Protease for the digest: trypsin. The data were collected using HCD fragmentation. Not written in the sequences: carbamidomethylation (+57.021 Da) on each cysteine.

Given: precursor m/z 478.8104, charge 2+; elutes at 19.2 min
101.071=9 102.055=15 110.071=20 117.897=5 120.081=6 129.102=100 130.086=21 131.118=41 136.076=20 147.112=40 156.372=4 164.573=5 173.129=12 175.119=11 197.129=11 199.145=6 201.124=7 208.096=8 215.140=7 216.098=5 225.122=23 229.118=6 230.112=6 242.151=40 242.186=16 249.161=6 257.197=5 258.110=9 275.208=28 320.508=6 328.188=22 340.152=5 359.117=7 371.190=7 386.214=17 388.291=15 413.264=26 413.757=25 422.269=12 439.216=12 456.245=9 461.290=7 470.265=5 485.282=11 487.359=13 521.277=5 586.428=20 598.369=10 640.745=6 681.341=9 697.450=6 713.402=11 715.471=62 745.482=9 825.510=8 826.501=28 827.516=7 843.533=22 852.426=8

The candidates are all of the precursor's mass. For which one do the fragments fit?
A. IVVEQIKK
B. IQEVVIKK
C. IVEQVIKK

Candidate B, IQEVVIKK.

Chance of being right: 99%
Fragment annotation:
mz,ion
147.112,y1+
275.208,y2+
388.291,y3+
487.359,y4+
586.428,y5+
715.471,y6+
843.533,y7+
422.269,y7++
242.151,b2+
371.190,b3+
470.265,b4+
129.102,y1-H2O+
130.086,y1-NH3+
257.197,y2-H2O+
825.510,y7-H2O+
826.501,y7-NH3+
413.264,y7-H2O++
413.757,y7-NH3++
225.122,b2-NH3+
199.145,internal VV
201.124,internal EV-CO
229.118,internal EV
230.112,internal QE-CO
242.186,internal IK
258.110,internal QE
328.188,internal EVV
456.245,internal QEVV
101.071,imm. Q
102.055,imm. E